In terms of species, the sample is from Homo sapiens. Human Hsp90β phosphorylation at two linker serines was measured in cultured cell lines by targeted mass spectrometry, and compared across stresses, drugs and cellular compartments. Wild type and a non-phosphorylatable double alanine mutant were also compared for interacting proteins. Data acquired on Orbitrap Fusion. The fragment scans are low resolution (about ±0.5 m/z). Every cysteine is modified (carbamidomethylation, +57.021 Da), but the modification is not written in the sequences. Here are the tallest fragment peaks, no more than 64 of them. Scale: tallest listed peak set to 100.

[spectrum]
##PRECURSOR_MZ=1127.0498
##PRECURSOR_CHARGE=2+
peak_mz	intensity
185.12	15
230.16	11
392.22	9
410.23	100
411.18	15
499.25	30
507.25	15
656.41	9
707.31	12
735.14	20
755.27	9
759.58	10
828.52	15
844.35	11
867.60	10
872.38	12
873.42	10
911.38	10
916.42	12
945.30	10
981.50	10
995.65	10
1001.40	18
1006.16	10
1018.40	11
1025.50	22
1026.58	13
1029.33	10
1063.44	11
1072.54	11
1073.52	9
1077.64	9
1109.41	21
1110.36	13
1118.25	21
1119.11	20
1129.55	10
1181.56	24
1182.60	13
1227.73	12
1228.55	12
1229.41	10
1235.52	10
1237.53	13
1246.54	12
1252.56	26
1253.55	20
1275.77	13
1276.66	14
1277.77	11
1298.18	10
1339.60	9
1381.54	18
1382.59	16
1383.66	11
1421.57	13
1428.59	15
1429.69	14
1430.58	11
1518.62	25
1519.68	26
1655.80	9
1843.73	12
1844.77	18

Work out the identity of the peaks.
185.12 is y1; 392.22 is y3-H2O; 410.23 is y3; 411.18 is y3 isotope; 507.25 is y4-H2O; 707.31 is a6; 828.52 is y15^2+; 844.35 is a7; 872.38 is b7; 1001.40 is b8; 1025.50 is y9; 1026.58 is y9 isotope; 1072.54 is b9; 1073.52 is b9 isotope; 1118.25 is p-H2O^2+; 1129.55 is b10; 1181.56 is y11; 1182.60 is y11 isotope; 1228.55 is b11; 1229.41 is b11 isotope; 1252.56 is y12; 1253.55 is y12 isotope; 1381.54 is y13; 1518.62 is y14; 1519.68 is y14 isotope; 1655.80 is y15; 1843.73 is b17

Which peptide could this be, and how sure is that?
LSSFYHHEAGVTALSQDPQR(+10)
ID confidence: secure